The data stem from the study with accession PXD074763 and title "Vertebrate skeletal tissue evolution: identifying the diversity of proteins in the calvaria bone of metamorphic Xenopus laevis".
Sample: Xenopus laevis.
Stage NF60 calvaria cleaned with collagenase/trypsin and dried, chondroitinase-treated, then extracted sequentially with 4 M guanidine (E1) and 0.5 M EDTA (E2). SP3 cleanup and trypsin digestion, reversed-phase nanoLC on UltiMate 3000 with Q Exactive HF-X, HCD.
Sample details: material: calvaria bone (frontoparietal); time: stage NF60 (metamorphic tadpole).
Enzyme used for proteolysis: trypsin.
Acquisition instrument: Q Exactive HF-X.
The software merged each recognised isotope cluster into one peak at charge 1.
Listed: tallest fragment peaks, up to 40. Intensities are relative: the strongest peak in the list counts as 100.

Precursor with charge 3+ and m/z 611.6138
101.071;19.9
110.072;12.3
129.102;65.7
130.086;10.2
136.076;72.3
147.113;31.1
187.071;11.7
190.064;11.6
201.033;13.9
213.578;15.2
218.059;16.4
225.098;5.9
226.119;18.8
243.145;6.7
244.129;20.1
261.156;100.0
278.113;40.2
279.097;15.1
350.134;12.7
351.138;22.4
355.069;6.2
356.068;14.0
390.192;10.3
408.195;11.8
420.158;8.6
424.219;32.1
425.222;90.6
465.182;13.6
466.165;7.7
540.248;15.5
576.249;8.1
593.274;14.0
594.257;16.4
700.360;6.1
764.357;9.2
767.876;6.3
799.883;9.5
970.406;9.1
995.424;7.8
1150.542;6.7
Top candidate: GC[+57.0215]QLSHTGEVNM[+15.9949]INEK
Posterior probability: 70%
Alternatives: GC[+57.0215]QLSHTGEVNM[+15.9949]IENK (confidence 20%)
These differ by one swap of neighbours.
Labelled peaks, assuming the first: {"129.102": "y1-H2O", "147.113": "y1", "101.071": "Q immonium", "218.059": "b2", "110.072": "H immonium", "190.064": "a2", "130.086": "y1-NH3", "799.883": "y14-NH3(2+)", "764.357": "y6", "970.406": "b9", "1150.542": "y10", "700.360": "y6-CH4SO"}